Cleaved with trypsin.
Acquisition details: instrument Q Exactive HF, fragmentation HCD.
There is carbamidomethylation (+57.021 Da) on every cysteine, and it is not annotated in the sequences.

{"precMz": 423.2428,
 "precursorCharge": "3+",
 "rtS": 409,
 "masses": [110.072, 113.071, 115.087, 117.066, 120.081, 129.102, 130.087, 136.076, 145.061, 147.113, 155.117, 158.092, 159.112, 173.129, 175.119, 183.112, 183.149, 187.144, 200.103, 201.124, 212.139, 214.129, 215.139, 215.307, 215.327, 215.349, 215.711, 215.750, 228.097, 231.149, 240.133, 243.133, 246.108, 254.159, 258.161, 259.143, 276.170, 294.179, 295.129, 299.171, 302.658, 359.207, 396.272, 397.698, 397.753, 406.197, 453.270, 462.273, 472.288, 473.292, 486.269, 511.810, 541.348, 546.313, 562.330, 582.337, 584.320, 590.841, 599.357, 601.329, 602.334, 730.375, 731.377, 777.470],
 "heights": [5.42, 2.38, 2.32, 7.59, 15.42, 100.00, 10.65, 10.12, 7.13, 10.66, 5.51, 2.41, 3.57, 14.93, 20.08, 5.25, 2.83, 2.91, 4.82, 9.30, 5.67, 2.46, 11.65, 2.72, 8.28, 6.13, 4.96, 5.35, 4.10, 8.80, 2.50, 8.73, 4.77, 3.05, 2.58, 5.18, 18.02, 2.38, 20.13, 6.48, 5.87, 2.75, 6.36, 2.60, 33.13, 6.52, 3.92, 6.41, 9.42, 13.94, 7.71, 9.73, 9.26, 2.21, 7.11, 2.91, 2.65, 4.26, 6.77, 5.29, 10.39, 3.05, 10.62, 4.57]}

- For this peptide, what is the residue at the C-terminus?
  That is arginine (R).

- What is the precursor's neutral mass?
  Subtract 1.00728 from the m/z and multiply the result by 3: 1266.707 Da.

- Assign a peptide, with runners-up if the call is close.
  {"SGTVEPRPGVLR": 0.99}

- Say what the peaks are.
  a2 = 117.066; b2 = 145.061; y1-NH3 = 158.092; y1 = 175.119; b3-H2O = 228.097; b3 = 246.108; y7^2 = 397.753; y8-H2O^2 = 453.270; y8^2 = 462.273; y9^2 = 511.810; y5 = 541.348; y10^2 = 562.330; y11-NH3^2 = 582.337; y11^2 = 590.841; y7-NH3 = 777.470